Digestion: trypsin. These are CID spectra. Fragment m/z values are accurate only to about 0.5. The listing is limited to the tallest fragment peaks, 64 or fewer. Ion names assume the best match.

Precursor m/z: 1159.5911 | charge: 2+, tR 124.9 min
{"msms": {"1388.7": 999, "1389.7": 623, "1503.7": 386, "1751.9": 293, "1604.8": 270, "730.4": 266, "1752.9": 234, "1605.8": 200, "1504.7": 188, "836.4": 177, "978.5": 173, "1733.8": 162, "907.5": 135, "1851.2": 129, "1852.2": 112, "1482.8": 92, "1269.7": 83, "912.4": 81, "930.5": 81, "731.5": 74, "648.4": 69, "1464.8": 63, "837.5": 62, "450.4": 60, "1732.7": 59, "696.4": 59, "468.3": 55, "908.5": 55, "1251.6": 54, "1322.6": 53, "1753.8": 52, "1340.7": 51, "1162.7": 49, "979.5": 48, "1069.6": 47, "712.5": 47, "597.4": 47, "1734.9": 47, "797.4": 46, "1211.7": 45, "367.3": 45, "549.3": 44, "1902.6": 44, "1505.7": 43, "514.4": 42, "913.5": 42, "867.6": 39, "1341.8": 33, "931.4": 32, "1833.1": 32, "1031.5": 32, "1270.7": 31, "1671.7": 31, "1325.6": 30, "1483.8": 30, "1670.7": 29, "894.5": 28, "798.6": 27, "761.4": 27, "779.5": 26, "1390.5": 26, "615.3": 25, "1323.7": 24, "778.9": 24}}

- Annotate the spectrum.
  - 648.4: y6
- 779.5: y7 +M
- 836.4: y8 +G
- 907.5: y9 +A
- 978.5: y10 +A
- 1162.7: y12 +IA
- 1388.7: y14 +PE
- 1503.7: y15 +D
- 1604.8: y16 +T
- 1751.9: y17 +F
- 468.3: b5
- 930.5: b9
- 1269.7: b12 +PEI
- 1340.7: b13 +A
- 1482.8: b15 +AA
- 1670.7: b17 +GM
- 761.4: y7-H2O
- 1031.5: y11-H2O
- 1733.8: y17-H2O
- 450.4: b5-H2O
- 549.3: b6-H2O
- 696.4: b7-H2O
- 797.4: b8-H2O
- 912.4: b9-H2O
- 1251.6: b12-H2O
- 1464.8: b15-H2O
- 837.5: y8 M+1
- 908.5: y9 M+1
- 931.4: b9 M+1
- 979.5: y10 M+1
- 1270.7: b12 M+1
- 1341.8: b13 M+1
- 1389.7: y14 M+1
- 1483.8: b15 M+1
- 1504.7: y15 M+1
- 1605.8: y16 M+1
- 1671.7: b17 M+1
- 1752.9: y17 M+1

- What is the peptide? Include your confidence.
  TVPAVVFTDPEIAAAGMTEAEAK (0.99)